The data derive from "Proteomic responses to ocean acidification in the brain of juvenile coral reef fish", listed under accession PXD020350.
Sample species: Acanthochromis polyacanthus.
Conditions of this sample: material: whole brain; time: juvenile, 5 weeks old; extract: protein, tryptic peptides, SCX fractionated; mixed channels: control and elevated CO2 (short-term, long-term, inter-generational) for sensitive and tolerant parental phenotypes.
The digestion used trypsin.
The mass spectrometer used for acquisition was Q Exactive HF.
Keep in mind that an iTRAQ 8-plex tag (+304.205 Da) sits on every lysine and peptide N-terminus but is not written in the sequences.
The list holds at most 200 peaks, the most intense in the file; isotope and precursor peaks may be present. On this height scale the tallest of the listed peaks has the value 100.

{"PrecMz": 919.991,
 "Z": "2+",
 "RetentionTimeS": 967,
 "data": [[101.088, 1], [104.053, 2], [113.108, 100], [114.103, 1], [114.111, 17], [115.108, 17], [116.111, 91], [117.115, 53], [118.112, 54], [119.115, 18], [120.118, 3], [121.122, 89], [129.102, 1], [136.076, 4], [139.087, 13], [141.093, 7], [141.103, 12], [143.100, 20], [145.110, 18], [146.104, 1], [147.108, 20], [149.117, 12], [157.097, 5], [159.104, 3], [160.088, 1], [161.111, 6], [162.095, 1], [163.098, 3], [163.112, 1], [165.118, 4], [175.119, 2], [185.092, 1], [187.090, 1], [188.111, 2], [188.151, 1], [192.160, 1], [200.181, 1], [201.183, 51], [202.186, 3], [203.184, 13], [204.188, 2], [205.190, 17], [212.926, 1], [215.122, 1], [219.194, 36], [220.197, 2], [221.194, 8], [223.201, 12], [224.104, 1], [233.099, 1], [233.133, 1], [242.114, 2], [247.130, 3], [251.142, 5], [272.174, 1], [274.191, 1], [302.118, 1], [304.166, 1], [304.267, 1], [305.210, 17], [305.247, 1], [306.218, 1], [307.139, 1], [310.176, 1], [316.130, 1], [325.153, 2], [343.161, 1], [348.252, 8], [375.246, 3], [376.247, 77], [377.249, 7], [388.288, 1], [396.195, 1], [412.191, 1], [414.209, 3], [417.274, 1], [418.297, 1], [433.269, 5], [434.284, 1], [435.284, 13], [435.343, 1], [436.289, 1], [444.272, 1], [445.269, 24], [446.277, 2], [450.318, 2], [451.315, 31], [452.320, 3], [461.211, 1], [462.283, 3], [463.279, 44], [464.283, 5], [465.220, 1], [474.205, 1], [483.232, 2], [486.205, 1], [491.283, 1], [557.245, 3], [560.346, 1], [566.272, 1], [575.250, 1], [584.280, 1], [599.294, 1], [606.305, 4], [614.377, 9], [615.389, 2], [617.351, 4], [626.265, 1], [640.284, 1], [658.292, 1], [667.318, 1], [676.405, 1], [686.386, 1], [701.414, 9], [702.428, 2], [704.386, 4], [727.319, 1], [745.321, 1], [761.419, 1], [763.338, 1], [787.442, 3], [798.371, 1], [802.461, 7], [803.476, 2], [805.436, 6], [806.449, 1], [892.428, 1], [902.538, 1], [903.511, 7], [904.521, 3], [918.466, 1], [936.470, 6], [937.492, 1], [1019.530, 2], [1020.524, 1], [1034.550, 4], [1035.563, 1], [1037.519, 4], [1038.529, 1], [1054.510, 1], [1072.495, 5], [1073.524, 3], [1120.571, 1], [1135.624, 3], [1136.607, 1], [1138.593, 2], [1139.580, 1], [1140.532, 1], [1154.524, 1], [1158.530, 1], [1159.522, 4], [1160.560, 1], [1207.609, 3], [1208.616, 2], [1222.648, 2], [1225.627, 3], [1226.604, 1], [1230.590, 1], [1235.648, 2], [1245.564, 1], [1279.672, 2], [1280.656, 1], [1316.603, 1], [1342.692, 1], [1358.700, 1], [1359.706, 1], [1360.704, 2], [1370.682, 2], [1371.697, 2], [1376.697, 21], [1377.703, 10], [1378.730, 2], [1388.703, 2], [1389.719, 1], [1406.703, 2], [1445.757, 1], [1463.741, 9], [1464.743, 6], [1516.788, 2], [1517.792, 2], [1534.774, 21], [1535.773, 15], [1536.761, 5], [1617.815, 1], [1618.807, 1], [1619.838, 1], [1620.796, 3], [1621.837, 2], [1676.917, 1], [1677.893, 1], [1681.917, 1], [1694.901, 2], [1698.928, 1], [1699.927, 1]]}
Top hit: ASPGSTMTTSYK (almost certain, 99%)
Matched intensity: 64%
Species: Acanthochromis polyacanthus
Fragment matches: Imm-M = 104.053, tag reporter = 113.108, tag reporter = 114.103, tag reporter = 114.111, tag reporter = 115.108, tag reporter = 116.111, tag reporter = 117.115, tag reporter = 118.112, tag reporter = 119.115, tag reporter = 120.118, tag reporter = 121.122, Imm-Y = 136.076, internal-SP-CO = 157.097, internal-SP = 185.092, internal-SPG-H2O = 224.104, internal-SPG = 242.114, cleaved tag = 305.210, internal-PGST = 343.161, a1 = 348.252, b1 = 376.247, b1 iso1 = 377.249, y1-NH3 = 434.284, a2 = 435.284, a2 iso1 = 436.289, b2-H2O = 445.269, y1 = 451.315, y1 iso1 = 452.320, b2 = 463.279, b2 iso1 = 464.283, internal-PGSTM = 474.205, internal-PGSTMT = 575.250, y2 = 614.377, b4 = 617.351, b5-H2O = 686.386, y3 = 701.414, b5 = 704.386, y4 = 802.461, b6 = 805.436, y5 = 903.511, y5 iso1 = 904.521, b7 = 936.470, b8-H2O = 1019.530, y6 = 1034.550, b8 = 1037.519, b8 iso1 = 1038.529, b9-H2O = 1120.571, b9 = 1138.593, b10-H2O = 1207.609, b10-H2O iso1 = 1208.616, y8 = 1222.648, b10 = 1225.627, y9 = 1279.672, y10-H2O = 1358.700, y10-H2O iso1 = 1359.706, b11-H2O = 1370.682, b11-H2O iso1 = 1371.697, y10 = 1376.697, y10 iso1 = 1377.703, y11 = 1463.741, y11 iso1 = 1464.743